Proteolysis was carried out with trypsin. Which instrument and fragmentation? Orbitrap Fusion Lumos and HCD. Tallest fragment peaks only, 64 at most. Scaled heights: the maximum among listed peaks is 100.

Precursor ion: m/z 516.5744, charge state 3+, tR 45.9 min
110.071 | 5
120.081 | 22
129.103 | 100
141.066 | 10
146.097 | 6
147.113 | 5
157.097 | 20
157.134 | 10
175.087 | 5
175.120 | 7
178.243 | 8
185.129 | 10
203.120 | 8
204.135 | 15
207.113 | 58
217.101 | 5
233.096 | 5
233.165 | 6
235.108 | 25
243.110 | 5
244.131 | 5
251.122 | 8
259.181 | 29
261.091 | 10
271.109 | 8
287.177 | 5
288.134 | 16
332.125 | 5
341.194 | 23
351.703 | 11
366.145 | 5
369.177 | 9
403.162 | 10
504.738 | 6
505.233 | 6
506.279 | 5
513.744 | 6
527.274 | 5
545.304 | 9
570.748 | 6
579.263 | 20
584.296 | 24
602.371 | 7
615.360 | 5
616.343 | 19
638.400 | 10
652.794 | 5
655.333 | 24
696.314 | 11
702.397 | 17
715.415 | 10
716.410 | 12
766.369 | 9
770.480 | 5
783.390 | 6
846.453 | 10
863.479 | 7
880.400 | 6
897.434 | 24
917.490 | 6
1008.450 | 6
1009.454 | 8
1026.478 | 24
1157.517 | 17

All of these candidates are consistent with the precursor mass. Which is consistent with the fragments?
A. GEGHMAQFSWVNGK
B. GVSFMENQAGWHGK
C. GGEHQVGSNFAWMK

Option B.

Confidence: confident
Interpreted peaks: y1 +K (147.113), y2 +G (204.135), y3 +H (341.194), y4 +W (527.274), y5 +G (584.296), y6 +A (655.333), y7 +Q (783.390), y8 +N (897.434), y9 +E (1026.478), y9(2+) (513.744), y10 +M (1157.517), y10(2+) (579.263), y11(2+) +F (652.794), y12(2+) +S (696.314), b2 +GV (157.097), b3 +S (244.131), y7-17 (766.369), y8-17 (880.400), y9-17 (1009.454), y9-18(2+) (504.738), y9-17(2+) (505.233), y10-17(2+) (570.748), a2 (129.103), internal SF-28 (207.113), internal ME-28 (233.096), internal SF (235.108), internal NQ (243.110), internal ME (261.091), H immonium (110.071), F immonium (120.081)
Probable second peptide in the scan: IAMVAGELAR, 2+, precursor 515.79. Ions: y1 (175.120), b2 (185.129), y5 (545.304), y6 (616.343), y7 (715.415), y8 (846.453), y9 (917.490)